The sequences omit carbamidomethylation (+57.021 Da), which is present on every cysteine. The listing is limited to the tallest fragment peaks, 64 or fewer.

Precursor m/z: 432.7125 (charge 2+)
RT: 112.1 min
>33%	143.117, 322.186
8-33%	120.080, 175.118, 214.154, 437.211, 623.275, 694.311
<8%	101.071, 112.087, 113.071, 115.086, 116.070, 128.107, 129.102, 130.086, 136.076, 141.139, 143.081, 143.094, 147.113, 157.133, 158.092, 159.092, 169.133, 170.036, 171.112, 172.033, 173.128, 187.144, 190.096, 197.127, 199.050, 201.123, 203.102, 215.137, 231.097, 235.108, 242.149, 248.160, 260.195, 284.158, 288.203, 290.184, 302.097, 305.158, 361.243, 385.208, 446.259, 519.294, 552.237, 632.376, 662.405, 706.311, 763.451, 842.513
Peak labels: 101.071 [imm Q] | 112.087 [imm R-17] | 120.080 [imm F] | 158.092 [y1-17] | 175.118 [y1] | 214.154 [a2] | 242.149 [b2] | 302.097 [int ADD] | 305.158 [y2-17] | 322.186 [y2] | 437.211 [y3] | 552.237 [y4] | 623.275 [y5]
Hits:
* IQADDFR	98%
Modified residues: none | Chemical formula: C37H57N11O13 | Calculated monoisotopic mass: 863.4137 Da | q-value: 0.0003 | Protein's organism: Homo sapiens | Cleavage: one end was not made by the enzyme

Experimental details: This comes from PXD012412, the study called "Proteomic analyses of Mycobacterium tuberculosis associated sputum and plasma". The study's record names Mycobacterium tuberculosis and Homo sapiens. Proteomic survey of sputum and blood plasma from people with active tuberculosis, latent tuberculosis and healthy individuals, aiming to find biomarkers that distinguish infection outcomes. Protease used: trypsin. Precursors were fragmented using HCD; instrument: Q Exactive.